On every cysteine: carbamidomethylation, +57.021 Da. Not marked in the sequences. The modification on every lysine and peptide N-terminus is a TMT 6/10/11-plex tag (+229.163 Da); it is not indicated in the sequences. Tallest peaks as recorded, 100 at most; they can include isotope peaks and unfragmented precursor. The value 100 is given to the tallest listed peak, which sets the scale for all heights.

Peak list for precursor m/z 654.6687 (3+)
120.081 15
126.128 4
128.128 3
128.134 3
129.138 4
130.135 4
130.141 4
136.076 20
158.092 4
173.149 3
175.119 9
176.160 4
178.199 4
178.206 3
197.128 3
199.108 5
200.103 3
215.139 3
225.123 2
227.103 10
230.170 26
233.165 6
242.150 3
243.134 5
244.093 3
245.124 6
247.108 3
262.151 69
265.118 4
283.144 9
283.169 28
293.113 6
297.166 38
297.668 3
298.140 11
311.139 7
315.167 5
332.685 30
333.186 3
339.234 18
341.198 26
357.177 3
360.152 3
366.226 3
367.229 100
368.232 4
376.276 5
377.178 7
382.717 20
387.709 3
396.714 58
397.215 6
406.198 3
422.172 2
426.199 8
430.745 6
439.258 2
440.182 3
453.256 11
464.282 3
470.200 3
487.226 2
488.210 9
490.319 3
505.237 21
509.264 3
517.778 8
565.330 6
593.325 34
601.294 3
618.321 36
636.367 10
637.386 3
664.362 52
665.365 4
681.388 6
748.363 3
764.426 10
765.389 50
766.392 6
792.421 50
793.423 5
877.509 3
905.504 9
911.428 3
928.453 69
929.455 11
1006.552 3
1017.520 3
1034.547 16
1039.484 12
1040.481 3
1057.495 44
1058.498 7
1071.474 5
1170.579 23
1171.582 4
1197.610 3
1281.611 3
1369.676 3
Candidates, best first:
1) HPEAQLEYFIQDSR (0.99)
Elemental formula: C85[13C]4H133N22[15N]O27; Theoretical neutral mass: 1960.9846 Da; Precursor mass error: -0.2 ppm; Bond coverage: 13 of 13; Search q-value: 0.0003; Organism: Mus musculus
Annotation:
y1	175.119
y2	262.151
y3	377.178
y4	505.237
y5	618.321
y6	765.389
y7	928.453
y8	1057.495
y9	1170.579
y11	1369.676
b1	367.229
b2	464.282
b3	593.325
b3²⁺	297.166
b4	664.362
b4²⁺	332.685
b5	792.421
b5²⁺	396.714
b6	905.504
b6²⁺	453.256
b7	1034.547
b7²⁺	517.778
b8	1197.610
y1-NH3	158.092
y2-NH3	245.124
y3-NH3	360.152
y4-H2O	487.226
y4-NH3	488.210
y5-NH3	601.294
y6-NH3	748.363
y7-NH3	911.428
y8-H2O	1039.484
y10-NH3	1281.611
b5-H2O²⁺	387.709
b7-NH3	1017.520
b7-NH3²⁺	509.264
a1	339.234
a3	565.330
a4	636.367
a5	764.426
a6	877.509
a7	1006.552
int. PE-CO	199.108
int. AQ	200.103
int. LE-CO	215.139
int. LE-H2O	225.123
int. PE	227.103
int. QL	242.150
int. LE	243.134
int. QD	244.093
int. EY-CO	265.118
int. YF-CO	283.144
int. EY	293.113
int. PEA	298.140
int. YF	311.139
int. IQD	357.177
int. LEY	406.198
int. EYF-H2O	422.172
int. PEAQ	426.199
int. EYF	440.182
imm F	120.081
imm Y	136.076
tag ion	230.170
tag reporter	126.128
tag reporter	128.128
tag reporter	128.134
tag reporter	129.138
tag reporter	130.135
tag reporter	130.141
b3²⁺ 13C	297.668
b4²⁺ 13C	333.186
b1 13C	368.232
b5²⁺ 13C	397.215
b4 13C	665.365
y6 13C	766.392
b5 13C	793.423
y7 13C	929.455
y8-H2O 13C	1040.481
y8 13C	1058.498
y9 13C	1171.582

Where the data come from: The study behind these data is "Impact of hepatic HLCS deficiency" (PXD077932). In terms of species, the sample is from Mus musculus. Sample conditions: run type: fraction series; material: liver; genotype: Hlcs floxed; time: 24 h fasted; tmt mix: eGFP-injected control and iCre-injected Hlcs liver knockout; fraction: 16. Digestion: trypsin. Measured on Orbitrap Fusion Lumos (HCD).